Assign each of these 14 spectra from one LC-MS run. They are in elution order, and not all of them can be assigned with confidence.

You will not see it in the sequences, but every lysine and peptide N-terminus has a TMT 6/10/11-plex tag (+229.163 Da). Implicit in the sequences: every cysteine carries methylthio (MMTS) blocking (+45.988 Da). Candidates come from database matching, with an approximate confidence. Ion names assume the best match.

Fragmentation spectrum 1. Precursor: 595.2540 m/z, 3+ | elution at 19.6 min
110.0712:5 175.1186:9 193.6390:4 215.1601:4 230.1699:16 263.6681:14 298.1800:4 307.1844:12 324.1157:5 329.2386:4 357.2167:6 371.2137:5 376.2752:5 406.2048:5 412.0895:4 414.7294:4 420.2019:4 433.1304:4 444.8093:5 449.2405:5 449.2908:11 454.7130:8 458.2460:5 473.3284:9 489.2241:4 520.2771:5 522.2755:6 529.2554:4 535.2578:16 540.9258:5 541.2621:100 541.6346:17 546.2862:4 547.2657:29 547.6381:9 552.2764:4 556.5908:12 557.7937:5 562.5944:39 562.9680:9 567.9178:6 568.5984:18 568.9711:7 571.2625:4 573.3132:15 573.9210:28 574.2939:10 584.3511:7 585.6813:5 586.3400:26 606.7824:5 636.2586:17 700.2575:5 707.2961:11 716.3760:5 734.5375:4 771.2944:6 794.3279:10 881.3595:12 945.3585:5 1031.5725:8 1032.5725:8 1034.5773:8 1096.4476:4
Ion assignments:
y1 +R 175.1186
y2 +C 324.1157
y6 700.2575
y7 +A 771.2944
y9 +SS 945.3585
b1²⁺ +R 193.6390
b5²⁺ 420.2019
b9²⁺ 571.2625
b10²⁺ +A 606.7824
y6-CH4SO 636.2586
y7-CH4SO 707.2961
y8-CH4SO 794.3279
y9-CH4SO 881.3595
y11-CH4SO 1096.4476
b3-H3PO4²⁺ 263.6681
b4-H3PO4²⁺ 307.1844
b5-H3PO4²⁺ 371.2137
b6-H3PO4²⁺ 414.7294
b6-H2O²⁺ 454.7130
b7-H3PO4²⁺ 458.2460
b9-H3PO4²⁺ 522.2755
b10-H3PO4²⁺ 557.7937
parent-H3PO4³⁺ 562.5944
parent-CH4SO³⁺ 573.9210
whole tag 230.1699
Candidates, best first:
1. RAS(ph)SQSSAGAM(ox)TCR, 0.95
2. RASS(ph)QSSAGAM(ox)TCR, 0.05
Formula: C61[13C]4H116N22[15N]O27PS3
Precursor mass error: -0.8 ppm
Observed mass: 1782.740 Da

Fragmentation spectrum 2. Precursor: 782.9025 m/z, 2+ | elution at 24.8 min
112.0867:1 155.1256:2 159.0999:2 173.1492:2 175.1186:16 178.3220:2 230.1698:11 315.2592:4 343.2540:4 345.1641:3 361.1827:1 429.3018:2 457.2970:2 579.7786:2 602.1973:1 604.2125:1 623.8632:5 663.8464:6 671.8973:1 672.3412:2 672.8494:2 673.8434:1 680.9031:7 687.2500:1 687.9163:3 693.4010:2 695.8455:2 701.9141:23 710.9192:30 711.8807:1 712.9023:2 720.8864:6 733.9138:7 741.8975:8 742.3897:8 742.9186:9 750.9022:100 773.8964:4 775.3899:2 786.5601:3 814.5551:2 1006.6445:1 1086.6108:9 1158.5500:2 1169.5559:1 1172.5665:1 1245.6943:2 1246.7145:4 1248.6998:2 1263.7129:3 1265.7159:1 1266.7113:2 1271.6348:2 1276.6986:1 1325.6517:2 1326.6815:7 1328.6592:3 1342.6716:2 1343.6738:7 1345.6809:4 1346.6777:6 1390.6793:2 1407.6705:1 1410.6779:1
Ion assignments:
y1 +R 175.1186
y3 +AD 361.1827
y4 +Y(ph) 604.2125
b1 +I 343.2540
b2 +N 457.2970
b3 +K 814.5551
b7 1390.6793
b7²⁺ 695.8455
y5-CH4SO 687.2500
y7-CH4SO 1158.5500
b7-CH4SO 1326.6815
a1 315.2592
a2 429.3018
a3 786.5601
parent-H3PO4²⁺ 733.9138
parent-CH4SO²⁺ 750.9022
parent-H2O²⁺ 773.8964
immonium R-NH3 112.0867
whole tag 230.1698
Candidates, best first:
1. INKM(ox)Y(ph)ADR, 0.90
Formula: C59[13C]8H112N15[15N]2O21PS
Precursor mass error: +1.2 ppm
Observed mass: 1563.790 Da

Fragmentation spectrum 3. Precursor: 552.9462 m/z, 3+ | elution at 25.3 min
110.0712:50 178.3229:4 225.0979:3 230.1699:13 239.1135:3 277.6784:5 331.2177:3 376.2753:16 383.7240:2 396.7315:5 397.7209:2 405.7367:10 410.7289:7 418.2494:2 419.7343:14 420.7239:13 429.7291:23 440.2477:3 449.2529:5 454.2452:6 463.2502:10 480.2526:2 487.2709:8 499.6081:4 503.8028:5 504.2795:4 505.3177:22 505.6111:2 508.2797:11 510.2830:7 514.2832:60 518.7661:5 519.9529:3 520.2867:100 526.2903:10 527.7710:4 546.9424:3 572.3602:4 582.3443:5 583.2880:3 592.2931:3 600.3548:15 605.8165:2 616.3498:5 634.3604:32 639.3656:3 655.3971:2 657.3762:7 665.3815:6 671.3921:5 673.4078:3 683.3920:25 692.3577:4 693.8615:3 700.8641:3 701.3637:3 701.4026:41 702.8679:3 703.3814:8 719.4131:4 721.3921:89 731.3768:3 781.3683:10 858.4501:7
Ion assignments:
y1 +K 376.2753
y2 +E 505.3177
y3 +E 634.3604
y4 +S 721.3921
y5 +H 858.4501
y5²⁺ 429.7291
y6²⁺ +T 480.2526
b1 +T 331.2177
b2 +S 418.2494
y3-H2O 616.3498
y4-H2O 703.3814
y5-H2O²⁺ 420.7239
b3-H3PO4 487.2709
b4-H3PO4 600.3548
b5-H3PO4 701.4026
b5-H2O 781.3683
b6-H3PO4²⁺ 419.7343
b7-H3PO4²⁺ 463.2502
b8-H3PO4²⁺ 527.7710
b9-H3PO4²⁺ 592.2931
parent-H3PO4³⁺ 520.2867
parent-H2O³⁺ 546.9424
internal HS 225.0979
internal TH 239.1135
immonium H 110.0712
whole tag 230.1699
Candidates, best first:
1. TSS(ph)LTHSEEK, 0.90
2. TS(ph)SLTHSEEK, 0.10
Formula: C61[13C]8H116N15[15N]2O27P
Precursor mass error: -0.3 ppm
Observed mass: 1655.817 Da

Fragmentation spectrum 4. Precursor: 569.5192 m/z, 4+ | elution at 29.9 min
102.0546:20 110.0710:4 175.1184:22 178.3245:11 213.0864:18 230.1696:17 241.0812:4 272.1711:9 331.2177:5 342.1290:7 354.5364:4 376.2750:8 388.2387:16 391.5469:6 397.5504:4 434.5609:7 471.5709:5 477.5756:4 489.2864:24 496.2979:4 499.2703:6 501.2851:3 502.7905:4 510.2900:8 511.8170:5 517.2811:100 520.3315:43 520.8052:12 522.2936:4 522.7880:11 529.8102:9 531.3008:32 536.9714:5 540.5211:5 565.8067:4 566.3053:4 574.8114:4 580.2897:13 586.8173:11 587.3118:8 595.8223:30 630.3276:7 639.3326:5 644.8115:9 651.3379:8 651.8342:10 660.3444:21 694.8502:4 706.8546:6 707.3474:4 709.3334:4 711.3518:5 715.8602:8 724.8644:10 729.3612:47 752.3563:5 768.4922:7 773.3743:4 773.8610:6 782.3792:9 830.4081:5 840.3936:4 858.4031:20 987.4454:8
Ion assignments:
y1 +R 175.1184
y9²⁺ 580.2897
y10²⁺ +E 644.8115
y11²⁺ +E 709.3334
y12²⁺ +E 773.8610
b1 +T 331.2177
b2 +G 388.2387
b3 +E 517.2811
b5 +PD 729.3612
b6 +E 858.4031
b7 +E 987.4454
y8-H3PO4²⁺ 502.7905
y9-H3PO4²⁺ 531.3008
y10-H3PO4²⁺ 595.8223
y11-H3PO4²⁺ 660.3444
y12-H3PO4²⁺ 724.8644
y13-H3PO4²⁺ 782.3792
b3-H2O 499.2703
b5-H2O 711.3518
b6-H2O 840.3936
a3 489.2864
a6 830.4081
internal PD 213.0864
internal EPD 342.1290
immonium E 102.0546
whole tag 230.1696
Candidates, best first:
1. TGEPDEEEGTFRS(ph)SIRR, 0.40
2. TGEPDEEEGTFRSS(ph)IRR, 0.35
3. TGEPDEEEGT(ph)FRSSIRR, 0.20
Observed mass: 2274.048 Da

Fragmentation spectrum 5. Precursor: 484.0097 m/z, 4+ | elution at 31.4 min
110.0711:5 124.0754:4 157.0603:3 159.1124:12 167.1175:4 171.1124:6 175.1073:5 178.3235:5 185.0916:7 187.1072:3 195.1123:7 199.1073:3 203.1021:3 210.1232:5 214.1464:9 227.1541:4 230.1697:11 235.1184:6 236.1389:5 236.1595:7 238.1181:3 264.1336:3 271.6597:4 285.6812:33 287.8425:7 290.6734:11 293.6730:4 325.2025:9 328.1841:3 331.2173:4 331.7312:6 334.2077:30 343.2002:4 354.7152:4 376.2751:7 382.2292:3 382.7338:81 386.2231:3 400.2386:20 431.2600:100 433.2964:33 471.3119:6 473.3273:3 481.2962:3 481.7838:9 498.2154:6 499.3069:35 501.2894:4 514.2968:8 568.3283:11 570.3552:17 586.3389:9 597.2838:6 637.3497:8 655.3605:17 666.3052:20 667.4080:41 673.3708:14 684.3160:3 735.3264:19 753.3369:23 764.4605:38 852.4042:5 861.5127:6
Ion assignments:
y1 +K 376.2751
y2 +G 433.2964
y3 +H 570.3552
y3²⁺ 285.6812
y4 +P 667.4080
y4²⁺ 334.2077
y5 +P 764.4605
y5²⁺ 382.7338
y6 +P 861.5127
y6²⁺ 431.2600
y6³⁺ 287.8425
y7²⁺ +T 481.7838
b1 +T 331.2173
b2 +S(ph) 498.2154
b3 +V 597.2838
b4 +S 684.3160
b2-H3PO4 400.2386
b3-H3PO4 499.3069
b4-H3PO4 586.3389
b4-H2O 666.3052
b5-H3PO4 673.3708
b5-H2O 753.3369
b6-H2O 852.4042
internal VS-CO 159.1124
internal PP-CO 167.1175
internal TP-CO 171.1124
internal TT-CO 175.1073
internal TT-H2O 185.0916
internal VS 187.1072
internal PP 195.1123
internal TP 199.1073
internal TT 203.1021
internal PH 235.1184
immonium H 110.0711
whole tag 230.1697
Candidates, best first:
1. TS(ph)VSSVTTPPPHGK, 0.95
Formula: C76[13C]8H140N19[15N]2O28P
Precursor mass error: -1.4 ppm
Observed mass: 1932.010 Da

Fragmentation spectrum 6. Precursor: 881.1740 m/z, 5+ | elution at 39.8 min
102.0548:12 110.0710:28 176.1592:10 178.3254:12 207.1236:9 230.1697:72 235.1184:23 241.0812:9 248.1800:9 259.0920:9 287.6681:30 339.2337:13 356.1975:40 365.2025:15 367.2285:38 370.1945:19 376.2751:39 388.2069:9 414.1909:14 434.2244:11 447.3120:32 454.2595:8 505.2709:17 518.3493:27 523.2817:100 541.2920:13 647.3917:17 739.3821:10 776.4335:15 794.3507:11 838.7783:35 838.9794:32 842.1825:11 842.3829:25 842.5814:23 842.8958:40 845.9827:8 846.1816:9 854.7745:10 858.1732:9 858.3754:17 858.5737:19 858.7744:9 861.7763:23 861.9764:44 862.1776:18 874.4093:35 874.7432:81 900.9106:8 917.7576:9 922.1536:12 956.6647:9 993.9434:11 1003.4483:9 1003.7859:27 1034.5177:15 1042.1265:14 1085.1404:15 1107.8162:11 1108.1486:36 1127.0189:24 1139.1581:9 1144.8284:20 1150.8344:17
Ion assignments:
y1 +K 376.2751
y2 +A 447.3120
y3 +A 518.3493
y4 +E 647.3917
y5 +E 776.4335
y7 +EE 1034.5177
y12²⁺ 842.8958
y18²⁺ 1127.0189
y21³⁺ +PRD 874.4093
y24³⁺ +EEE 1003.4483
b1 +H 367.2285
b2 +S 454.2595
b3-H3PO4 523.2817
a1 339.2337
immonium E 102.0548
immonium H 110.0710
whole tag 230.1697
y21³⁺ iso1 874.7432
y24³⁺ iso1 1003.7859
Candidates, best first:
1. HSS(ph)PHQS(ph)EDEEEPRDGPLGEDSERYDEEEEAAK, 0.35
2. HSSPHQS(ph)EDEEEPRDGPLGEDS(ph)ERYDEEEEAAK, 0.20
3. HSSPHQS(ph)EDEEEPRDGPLGEDSERY(ph)DEEEEAAK, 0.20
4. HSSPHQSEDEEEPRDGPLGEDS(ph)ERY(ph)DEEEEAAK, 0.05
5. other, 0.20
Observed mass: 4400.834 Da

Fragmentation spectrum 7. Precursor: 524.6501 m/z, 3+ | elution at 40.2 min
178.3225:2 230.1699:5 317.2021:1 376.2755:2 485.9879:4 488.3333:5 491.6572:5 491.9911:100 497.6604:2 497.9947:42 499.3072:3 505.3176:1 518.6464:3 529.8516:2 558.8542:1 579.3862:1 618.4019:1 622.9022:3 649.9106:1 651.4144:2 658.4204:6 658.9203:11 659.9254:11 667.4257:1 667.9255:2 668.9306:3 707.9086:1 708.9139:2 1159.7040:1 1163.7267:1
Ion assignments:
y1 +K 376.2755
y2 +E 505.3176
y3 +L 618.4019
y4²⁺ +K 488.3333
b1 +S 317.2021
y5-H3PO4²⁺ 529.8516
y6-H3PO4²⁺ 579.3862
b3-H3PO4 499.3072
parent-H3PO4³⁺ 491.9911
parent-H2O³⁺ 518.6464
whole tag 230.1699
Candidates, best first:
1. SVT(ph)KLEK, 0.99
Formula: C59[13C]12H126N12[15N]3O21P
Precursor mass error: -1.2 ppm
Observed mass: 1570.928 Da

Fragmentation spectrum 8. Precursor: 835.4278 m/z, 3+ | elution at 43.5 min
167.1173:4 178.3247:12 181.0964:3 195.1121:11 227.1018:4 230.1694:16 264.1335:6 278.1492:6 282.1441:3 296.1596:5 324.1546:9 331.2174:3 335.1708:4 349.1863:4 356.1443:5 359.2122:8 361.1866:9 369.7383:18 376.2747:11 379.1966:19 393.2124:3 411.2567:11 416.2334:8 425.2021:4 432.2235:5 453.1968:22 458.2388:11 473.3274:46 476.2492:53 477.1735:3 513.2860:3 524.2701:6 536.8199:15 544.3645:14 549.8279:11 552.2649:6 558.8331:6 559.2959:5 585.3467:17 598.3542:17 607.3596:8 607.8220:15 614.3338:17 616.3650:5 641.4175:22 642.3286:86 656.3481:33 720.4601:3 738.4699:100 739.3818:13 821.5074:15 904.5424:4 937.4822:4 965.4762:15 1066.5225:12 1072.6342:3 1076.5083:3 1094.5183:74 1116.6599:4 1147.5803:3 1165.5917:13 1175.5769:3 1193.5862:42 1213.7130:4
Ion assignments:
y1 +K 376.2747
y2 +P 473.3274
y3 +A 544.3645
y4 +P 641.4175
y5 +P 738.4699
y5²⁺ 369.7383
y8²⁺ +PTT(ph) 559.2959
y9²⁺ +P 607.8220
y10²⁺ +P 656.3481
b1 +E 359.2122
b2 +G 416.2334
b3 +P 513.2860
b4 +E 642.3286
b5 +P 739.3818
b7 +PE 965.4762
b8 +E 1094.5183
b9 +V 1193.5862
y6-H3PO4 821.5074
y6-H3PO4²⁺ 411.2567
y9-H3PO4 1116.6599
y9-H3PO4²⁺ 558.8331
y10-H3PO4 1213.7130
y10-H3PO4²⁺ 607.3596
b8-H2O 1076.5083
b9-H2O 1175.5769
a1 331.2174
a4 614.3338
a7 937.4822
a8 1066.5225
a9 1165.5917
internal PP-CO 167.1173
internal PP 195.1121
internal PE 227.1018
internal PPT-H2O 278.1492
internal PPT 296.1596
internal PEP 324.1546
internal PEE 356.1443
internal PPPT 393.2124
internal EPPE 453.1968
internal PPTT(ph) 477.1735
internal PPEEV 552.2649
whole tag 230.1694
Candidates, best first:
1. EGPEPPEEVPPPTT(ph)PPAPK, 0.98
Formula: C105[13C]8H177N22[15N]2O37P
Precursor mass error: -1.5 ppm
Observed mass: 2503.262 Da

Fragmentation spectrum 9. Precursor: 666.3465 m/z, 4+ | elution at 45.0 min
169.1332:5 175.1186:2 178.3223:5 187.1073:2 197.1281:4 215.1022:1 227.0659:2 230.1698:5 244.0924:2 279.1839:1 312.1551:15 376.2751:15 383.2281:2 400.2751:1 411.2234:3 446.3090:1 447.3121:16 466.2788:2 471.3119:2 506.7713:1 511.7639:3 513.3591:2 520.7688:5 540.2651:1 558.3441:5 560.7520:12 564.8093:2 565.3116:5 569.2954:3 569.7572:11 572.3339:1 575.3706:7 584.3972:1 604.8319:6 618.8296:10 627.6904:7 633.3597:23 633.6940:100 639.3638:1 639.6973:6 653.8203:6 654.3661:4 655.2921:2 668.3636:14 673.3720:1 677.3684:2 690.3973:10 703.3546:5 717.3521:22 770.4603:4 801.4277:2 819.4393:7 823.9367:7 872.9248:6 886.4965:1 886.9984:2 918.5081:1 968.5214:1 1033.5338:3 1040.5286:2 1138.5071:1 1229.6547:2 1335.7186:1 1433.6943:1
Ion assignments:
y1 +K 376.2751
y2 +A 447.3121
y3 +Q 575.3706
y4 +D 690.3973
y5 +E 819.4393
y6 +V 918.5081
y7 +D 1033.5338
y9 +PV 1229.6547
b3 +GRE 572.3339
b8 1138.5071
b8²⁺ 569.7572
b11 +PVV 1433.6943
b11²⁺ 717.3521
b14²⁺ +PVD 872.9248
y3-NH3 558.3441
y4-NH3 673.3720
y5-H2O 801.4277
b8-H3PO4 1040.5286
b8-H3PO4²⁺ 520.7688
b8-H2O²⁺ 560.7520
b9-H3PO4²⁺ 569.2954
b10-H3PO4²⁺ 618.8296
b11-H3PO4 1335.7186
b11-H3PO4²⁺ 668.3636
b14-H3PO4²⁺ 823.9367
internal PV-CO 169.1332
internal VD-CO 187.1073
internal PV 197.1281
internal VD 215.1022
internal DQ 244.0924
internal PVD 312.1551
internal VPVD 411.2234
internal PVDVE 540.2651
internal PVDVED 655.2921
whole tag 230.1698
Candidates, best first:
1. GREPSS(ph)SQPVVPVDVEDQAK, 0.40
2. GREPS(ph)SSQPVVPVDVEDQAK, 0.25
3. GREPSSS(ph)QPVVPVDVEDQAK, 0.25
Observed mass: 2661.357 Da

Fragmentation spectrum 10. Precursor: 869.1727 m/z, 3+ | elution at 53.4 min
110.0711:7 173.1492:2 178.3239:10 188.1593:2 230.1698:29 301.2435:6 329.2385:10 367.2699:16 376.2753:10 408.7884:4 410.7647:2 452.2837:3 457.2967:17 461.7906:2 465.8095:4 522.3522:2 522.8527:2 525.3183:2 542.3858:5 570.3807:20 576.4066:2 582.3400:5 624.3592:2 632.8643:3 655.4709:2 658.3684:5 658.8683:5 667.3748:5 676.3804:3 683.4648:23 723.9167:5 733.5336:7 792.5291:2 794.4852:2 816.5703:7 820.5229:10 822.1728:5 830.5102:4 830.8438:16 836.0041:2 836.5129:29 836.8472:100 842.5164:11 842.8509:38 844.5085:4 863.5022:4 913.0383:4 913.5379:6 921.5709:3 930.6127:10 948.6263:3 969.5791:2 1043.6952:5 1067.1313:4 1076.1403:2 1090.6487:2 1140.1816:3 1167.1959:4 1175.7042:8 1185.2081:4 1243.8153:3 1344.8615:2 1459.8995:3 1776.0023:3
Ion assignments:
y1 +K 376.2753
y2 +K 733.5336
y2²⁺ 367.2699
b1 +V 329.2385
b2 +Q 457.2967
b3 +L 570.3807
b4 +L 683.4648
b5 +H 820.5229
b5²⁺ 410.7647
b6 +T 921.5709
b7²⁺ +Q 525.3183
b8²⁺ +N 582.3400
b9²⁺ +T 632.8643
b10²⁺ +S 676.3804
y3-H3PO4 816.5703
y3-H3PO4²⁺ 408.7884
y4-H3PO4 930.6127
y4-H3PO4²⁺ 465.8095
y5-H3PO4 1043.6952
y5-H3PO4²⁺ 522.3522
y7-H3PO4 1243.8153
y8-H3PO4 1344.8615
y11-H3PO4²⁺ 844.5085
y12-H3PO4²⁺ 913.0383
y13-H3PO4²⁺ 969.5791
b6-H2O²⁺ 452.2837
b10-H2O²⁺ 667.3748
b11-H2O²⁺ 723.9167
a1 301.2435
a3 542.3858
a4 655.4709
a5 792.5291
parent-H3PO4³⁺ 836.5129
parent-NH3³⁺ 863.5022
immonium H 110.0711
whole tag 230.1698
y5-H3PO4²⁺ iso1 522.8527
y12-H3PO4²⁺ iso1 913.5379
Candidates, best first:
1. VQLLHTQNTSLINT(ph)KK, 0.99
Formula: C104[13C]12H201N27[15N]3O34P
Precursor mass error: -0.4 ppm
Observed mass: 2604.496 Da

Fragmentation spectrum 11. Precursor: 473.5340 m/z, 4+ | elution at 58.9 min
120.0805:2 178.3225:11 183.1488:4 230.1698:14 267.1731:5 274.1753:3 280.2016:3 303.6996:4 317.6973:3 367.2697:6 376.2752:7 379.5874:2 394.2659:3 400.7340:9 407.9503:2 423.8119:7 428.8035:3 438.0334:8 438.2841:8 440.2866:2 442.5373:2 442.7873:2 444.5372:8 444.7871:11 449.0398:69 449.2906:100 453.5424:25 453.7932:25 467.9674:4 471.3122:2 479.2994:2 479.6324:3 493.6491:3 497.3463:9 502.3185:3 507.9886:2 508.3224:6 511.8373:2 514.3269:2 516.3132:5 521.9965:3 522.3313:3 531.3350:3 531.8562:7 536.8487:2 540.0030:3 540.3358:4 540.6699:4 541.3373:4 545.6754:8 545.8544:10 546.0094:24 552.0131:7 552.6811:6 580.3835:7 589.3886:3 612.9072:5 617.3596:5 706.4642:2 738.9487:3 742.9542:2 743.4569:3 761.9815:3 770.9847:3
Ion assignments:
y1 +K 376.2752
y2²⁺ +K 367.2697
y3²⁺ +L 423.8119
y4²⁺ +F 497.3463
b2²⁺ +FR 267.1731
b3²⁺ +T 317.6973
y5-H3PO4²⁺ 531.8562
y6-H3PO4²⁺ 580.3835
b2-NH3 516.3132
b3-NH3 617.3596
b5-H3PO4²⁺ 400.7340
parent-H3PO4⁴⁺ 449.0398
immonium F 120.0805
whole tag 230.1698
parent-H3PO4⁴⁺ iso1 449.2906
Candidates, best first:
1. FRTPS(ph)FLKK, 0.98
Formula: C78[13C]12H147N17[15N]3O21P
Precursor mass error: -1.7 ppm
Observed mass: 1890.107 Da

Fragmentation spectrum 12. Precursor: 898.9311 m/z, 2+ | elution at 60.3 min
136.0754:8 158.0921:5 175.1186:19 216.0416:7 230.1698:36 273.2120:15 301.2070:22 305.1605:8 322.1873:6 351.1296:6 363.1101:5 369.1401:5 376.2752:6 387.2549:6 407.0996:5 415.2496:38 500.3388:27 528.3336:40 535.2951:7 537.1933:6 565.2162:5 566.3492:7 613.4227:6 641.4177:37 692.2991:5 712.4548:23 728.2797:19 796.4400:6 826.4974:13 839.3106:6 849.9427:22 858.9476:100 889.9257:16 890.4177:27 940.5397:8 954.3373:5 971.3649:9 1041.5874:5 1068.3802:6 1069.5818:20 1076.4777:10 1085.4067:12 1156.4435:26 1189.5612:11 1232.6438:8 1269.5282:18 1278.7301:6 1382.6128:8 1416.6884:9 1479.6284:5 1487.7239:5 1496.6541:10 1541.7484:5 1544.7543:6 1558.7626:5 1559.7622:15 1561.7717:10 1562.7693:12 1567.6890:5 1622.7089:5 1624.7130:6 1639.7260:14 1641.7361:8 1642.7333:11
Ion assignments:
y1 +R 175.1186
y2 +F 322.1873
y3 +Y(ph) 565.2162
y4 +Y 728.2797
y6 +NE 971.3649
y7 +N 1085.4067
y8 +A 1156.4435
y9 +L 1269.5282
y10 +L 1382.6128
y11 +N 1496.6541
b1 +A 301.2070
b2 +N 415.2496
b3 +L 528.3336
b4 +L 641.4177
b5 +A 712.4548
b6 +N 826.4974
b7 +N 940.5397
b8 +E 1069.5818
b9 +Y 1232.6438
y1-NH3 158.0921
y2-NH3 305.1605
y5-H2O 839.3106
y6-NH3 954.3373
y7-NH3 1068.3802
y11-NH3 1479.6284
a1 273.2120
a2 387.2549
a3 500.3388
a4 613.4227
a8 1041.5874
parent-H3PO4²⁺ 849.9427
parent-H2O²⁺ 889.9257
parent-NH3²⁺ 890.4177
internal YY(ph) 407.0996
immonium Y 136.0754
immonium Y(ph) 216.0416
whole tag 230.1698
Candidates, best first:
1. ANLLANNEYY(ph)FR, 0.98
Formula: C76[13C]4H119N19[15N]O25P
Precursor mass error: -1.2 ppm
Observed mass: 1795.848 Da

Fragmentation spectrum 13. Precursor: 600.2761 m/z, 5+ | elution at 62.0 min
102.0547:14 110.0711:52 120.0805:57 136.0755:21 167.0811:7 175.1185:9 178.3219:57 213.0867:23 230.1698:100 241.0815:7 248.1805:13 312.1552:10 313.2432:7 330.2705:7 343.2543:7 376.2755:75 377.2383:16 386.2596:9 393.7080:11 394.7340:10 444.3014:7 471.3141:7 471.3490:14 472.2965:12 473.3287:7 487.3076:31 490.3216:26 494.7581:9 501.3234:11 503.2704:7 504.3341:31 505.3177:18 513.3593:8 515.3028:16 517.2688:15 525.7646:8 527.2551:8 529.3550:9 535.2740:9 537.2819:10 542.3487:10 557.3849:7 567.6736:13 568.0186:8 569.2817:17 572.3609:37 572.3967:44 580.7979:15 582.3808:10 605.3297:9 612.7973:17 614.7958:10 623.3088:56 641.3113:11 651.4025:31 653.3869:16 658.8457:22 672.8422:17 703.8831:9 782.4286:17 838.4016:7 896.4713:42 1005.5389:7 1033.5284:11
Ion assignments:
y1 +K 376.2755
y2 +Q 504.3341
y3 +F 651.4025
y4²⁺ +H 394.7340
y6²⁺ +M(ox)D 525.7646
y7²⁺ +S 569.2817
y8²⁺ +S 612.7973
b1 +F 377.2383
b2 +I 490.3216
b3 +Y 653.3869
b4 +E 782.4286
b5 +N 896.4713
b6 +H 1033.5284
b6²⁺ 517.2688
b8²⁺ +PD 623.3088
b9²⁺ +V 672.8422
y2-NH3 487.3076
y7-CH4SO²⁺ 537.2819
y8-CH4SO²⁺ 580.7979
b8-NH3²⁺ 614.7958
b12-H3PO4²⁺ 838.4016
a6 1005.5389
internal PD 213.0867
internal PDV 312.1552
immonium E 102.0547
immonium H 110.0711
immonium F 120.0805
immonium Y 136.0755
whole tag 230.1698
Candidates, best first:
1. FIYENHPDVFS(ph)DSSM(ox)DHFQK, 0.98
Formula: C126[13C]8H192N29[15N]2O43PS
Precursor mass error: -0.6 ppm
Observed mass: 2996.344 Da

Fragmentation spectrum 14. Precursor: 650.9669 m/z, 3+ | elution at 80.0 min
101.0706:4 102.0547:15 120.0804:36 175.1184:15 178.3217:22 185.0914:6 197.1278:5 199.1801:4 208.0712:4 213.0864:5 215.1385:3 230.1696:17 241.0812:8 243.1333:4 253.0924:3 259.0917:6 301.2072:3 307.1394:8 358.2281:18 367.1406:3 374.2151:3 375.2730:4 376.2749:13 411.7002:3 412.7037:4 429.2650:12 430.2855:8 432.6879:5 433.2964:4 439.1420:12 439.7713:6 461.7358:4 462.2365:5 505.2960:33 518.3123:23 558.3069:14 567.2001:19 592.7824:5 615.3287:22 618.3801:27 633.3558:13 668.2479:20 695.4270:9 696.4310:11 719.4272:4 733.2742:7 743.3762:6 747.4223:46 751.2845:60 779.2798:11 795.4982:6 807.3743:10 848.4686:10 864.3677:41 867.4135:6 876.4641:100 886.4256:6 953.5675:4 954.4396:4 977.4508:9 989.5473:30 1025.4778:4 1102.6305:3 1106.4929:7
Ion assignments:
y1 +R 175.1184
y3 +CD 439.1420
y4 +Q 567.2001
y5 +T 668.2479
b1 +Q 358.2281
b2 +F 505.2960
b3 +L 618.3801
b4 +E 747.4223
b5 +E 876.4641
b6 +L 989.5473
b7 +L 1102.6305
y6-H3PO4 751.2845
y7-H3PO4 864.3677
y7-H3PO4²⁺ 432.6879
y8-H3PO4 977.4508
y9-H3PO4 1106.4929
a4 719.4272
a5 848.4686
internal LE-CO 215.1385
internal EE-H2O 241.0812
internal LE 243.1333
internal EE 259.0917
immonium Q 101.0706
immonium E 102.0547
immonium F 120.0804
whole tag 230.1696
Candidates, best first:
1. QFLEELLT(ph)TQCDR, 0.98
Formula: C77[13C]4H133N19[15N]O29PS2
Precursor mass error: -2.2 ppm
Observed mass: 1949.879 Da

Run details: The analysed material came from Mus musculus. Experimental condition: strain: C57BL/6J; material: quadriceps muscle; extract: TiO2 phosphopeptide enrichment (acetyl-lysine flow-through); sex: female; mixed groups: young, aged, aged + Corylin, pooled reference. Protease for the digest: trypsin. The instrument was Orbitrap Fusion Lumos.